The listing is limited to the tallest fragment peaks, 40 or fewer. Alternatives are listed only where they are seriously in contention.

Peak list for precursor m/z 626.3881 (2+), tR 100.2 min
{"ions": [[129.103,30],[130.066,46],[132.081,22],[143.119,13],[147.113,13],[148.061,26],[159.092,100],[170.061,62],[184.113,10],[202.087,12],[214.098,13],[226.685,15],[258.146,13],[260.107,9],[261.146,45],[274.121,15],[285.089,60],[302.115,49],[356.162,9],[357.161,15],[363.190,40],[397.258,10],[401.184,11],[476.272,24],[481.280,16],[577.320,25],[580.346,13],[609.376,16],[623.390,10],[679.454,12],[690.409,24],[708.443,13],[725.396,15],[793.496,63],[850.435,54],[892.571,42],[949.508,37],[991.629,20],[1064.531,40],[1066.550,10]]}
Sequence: GLLKPGLNVVLE
How sure: medium, 80%
Other contenders: other (very low, 20%)
Observed mass: 1250.762 Da
Ions assigned: 143.119 [a2], 148.061 [y1], 261.146 [y2], 397.258 [b8²⁺], 481.280 [internal-PGLNV], 580.346 [internal-PGLNVV], 679.454 [b7], 793.496 [b8], 892.571 [b9], 991.629 [b10]

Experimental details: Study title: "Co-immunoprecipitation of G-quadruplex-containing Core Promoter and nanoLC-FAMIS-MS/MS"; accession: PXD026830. The sample was prepared from Homo sapiens. Sample details: strain: HEK293T; material: nuclear extract; extract: pull-down with biotinylated G4-containing core promoter DNA; treatment: vehicle (DMSO). Proteolysis: trypsin. Instrument = Orbitrap Exploris 480; fragmentation = HCD.